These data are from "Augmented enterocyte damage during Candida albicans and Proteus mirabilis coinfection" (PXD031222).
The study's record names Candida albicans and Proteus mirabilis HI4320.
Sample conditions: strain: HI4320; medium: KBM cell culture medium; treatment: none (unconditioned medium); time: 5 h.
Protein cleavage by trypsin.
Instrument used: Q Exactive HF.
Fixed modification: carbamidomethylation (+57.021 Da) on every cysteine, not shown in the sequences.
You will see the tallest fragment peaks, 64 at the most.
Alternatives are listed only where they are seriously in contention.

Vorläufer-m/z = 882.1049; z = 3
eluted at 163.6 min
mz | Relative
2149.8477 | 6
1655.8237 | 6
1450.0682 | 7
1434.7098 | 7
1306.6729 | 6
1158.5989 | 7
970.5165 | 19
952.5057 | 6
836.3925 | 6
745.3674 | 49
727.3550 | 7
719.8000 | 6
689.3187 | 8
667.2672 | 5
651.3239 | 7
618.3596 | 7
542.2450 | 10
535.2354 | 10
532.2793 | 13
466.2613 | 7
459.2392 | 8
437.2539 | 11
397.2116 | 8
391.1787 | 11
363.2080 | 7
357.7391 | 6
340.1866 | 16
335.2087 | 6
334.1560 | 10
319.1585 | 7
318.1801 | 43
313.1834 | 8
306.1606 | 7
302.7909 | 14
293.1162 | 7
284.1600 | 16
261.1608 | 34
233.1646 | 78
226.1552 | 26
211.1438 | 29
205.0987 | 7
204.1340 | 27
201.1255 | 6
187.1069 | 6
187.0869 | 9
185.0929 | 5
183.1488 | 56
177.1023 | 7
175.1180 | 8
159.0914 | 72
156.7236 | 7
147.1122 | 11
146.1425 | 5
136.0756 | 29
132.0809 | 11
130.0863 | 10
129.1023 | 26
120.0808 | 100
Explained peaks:
147.1122: y1
204.1340: y2
319.1585: y3
535.2354: y5
745.3674: y7
970.5165: y9
1158.5989: y11
1434.7098: y13
261.1608: b2
318.1801: b3
651.3239: b5
129.1023: y1-H2O
130.0863: y1-NH3
187.1069: y2-NH3
727.3550: y7-H2O
952.5057: y9-H2O
233.1646: a2
177.1023: int GF-CO
183.1488: int PI-CO
185.0929: int SP
205.0987: int GF
211.1438: int PI
226.1552: int PK
306.1606: int FW-CO
313.1834: int SPK
334.1560: int FW
340.1866: int PIE
542.2450: int PLTDD
120.0808: imm F
136.0756: imm Y
159.0914: imm W
ID: FIGFWPIEGYEFTSPKPLTDDGK (confidence 99%)
Mods: none | Molecular formula: C127H178N26O36 | Cleavages seen: 11 of 22 | Protein match: Flavodoxin (fldB, B4F0N1) | Protein positions: 115-137 | Protein's organism: Proteus mirabilis | Measured neutral mass: 2643.293 Da | Order taken from the database: F1-I2, F4-W5, P6-Y10, E11-F12, T13-S14, P15-K16, P17-L18, T19-D20